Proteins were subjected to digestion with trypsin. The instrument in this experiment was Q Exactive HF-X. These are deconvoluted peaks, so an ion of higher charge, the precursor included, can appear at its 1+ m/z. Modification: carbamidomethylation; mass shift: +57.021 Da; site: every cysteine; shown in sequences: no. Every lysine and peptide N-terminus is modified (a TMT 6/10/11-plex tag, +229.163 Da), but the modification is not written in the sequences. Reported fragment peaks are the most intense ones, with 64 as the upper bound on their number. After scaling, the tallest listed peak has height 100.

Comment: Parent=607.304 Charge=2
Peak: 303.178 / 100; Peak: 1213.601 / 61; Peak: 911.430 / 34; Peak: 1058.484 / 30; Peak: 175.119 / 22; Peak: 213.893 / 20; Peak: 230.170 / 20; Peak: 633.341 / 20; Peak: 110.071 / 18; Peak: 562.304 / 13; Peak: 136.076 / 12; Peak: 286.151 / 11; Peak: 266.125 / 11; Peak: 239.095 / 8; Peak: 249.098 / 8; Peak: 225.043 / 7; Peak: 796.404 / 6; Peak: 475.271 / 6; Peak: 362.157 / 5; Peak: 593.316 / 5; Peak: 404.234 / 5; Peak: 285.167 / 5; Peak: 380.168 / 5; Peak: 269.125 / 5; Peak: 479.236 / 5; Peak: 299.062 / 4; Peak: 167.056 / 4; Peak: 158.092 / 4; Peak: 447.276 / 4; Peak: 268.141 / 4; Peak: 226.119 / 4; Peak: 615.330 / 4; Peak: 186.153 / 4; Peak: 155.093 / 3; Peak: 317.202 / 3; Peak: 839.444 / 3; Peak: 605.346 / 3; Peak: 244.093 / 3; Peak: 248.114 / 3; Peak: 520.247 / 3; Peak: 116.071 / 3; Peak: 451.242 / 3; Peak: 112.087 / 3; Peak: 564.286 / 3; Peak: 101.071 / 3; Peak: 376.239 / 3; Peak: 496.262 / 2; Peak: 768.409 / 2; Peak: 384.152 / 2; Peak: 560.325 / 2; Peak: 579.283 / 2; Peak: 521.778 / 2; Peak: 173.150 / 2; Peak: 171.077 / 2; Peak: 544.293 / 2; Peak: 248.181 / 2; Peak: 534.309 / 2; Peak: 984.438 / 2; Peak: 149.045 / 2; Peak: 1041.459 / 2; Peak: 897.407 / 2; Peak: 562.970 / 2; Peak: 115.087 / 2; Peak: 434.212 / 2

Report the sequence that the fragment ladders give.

Precursor: m/z 607.304; charge: 2+; neutral mass: 1212.593 Da.

y ladder (C-terminus first), start = water + proton (19.018):
y1 175.119: +156.101 = R
y2 303.178: +128.059 = Q
y(n) 897.407: +594.229 = an unassigned stretch
Whole peptide (MH+) minus the last y ion: 316.19 = S with the terminal +229.16

b series, read from the N-terminus, beginning at a proton (1.007):
b1 317.202: +316.195 = S with the terminal +229.16
b2 404.234: +87.032 = S
b3 475.271: +71.037 = A
b4 562.304: +87.033 = S
b5 633.341: +71.037 = A
b6 796.404: +163.063 = Y
b7 911.430: +115.026 = D
Taking water and the last b ion from MH+ leaves 284.16 = a gap (could be Q + R, in either order)

Assigned peptide SSASAYDQR, theoretical mass 1212.594 Da.

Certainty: high
Marked peaks:
y1	175.119
y2	303.178
y8	897.407
b1	317.202
b2	404.234
b3	475.271
b4	562.304
b5	633.341
b6	796.404
b7	911.430
y1-NH3	158.092
y2-H2O	285.167
y2-NH3	286.151
b4-H2O	544.293
b5-H2O	615.330
a2	376.239
a3	447.276
a4	534.309
a5	605.346
a6	768.409
prec	1213.601
int(DQ)	244.093
imm(Q)	101.071
imm(R-NH3)	112.087
imm(Y)	136.076
cleaved tag	230.170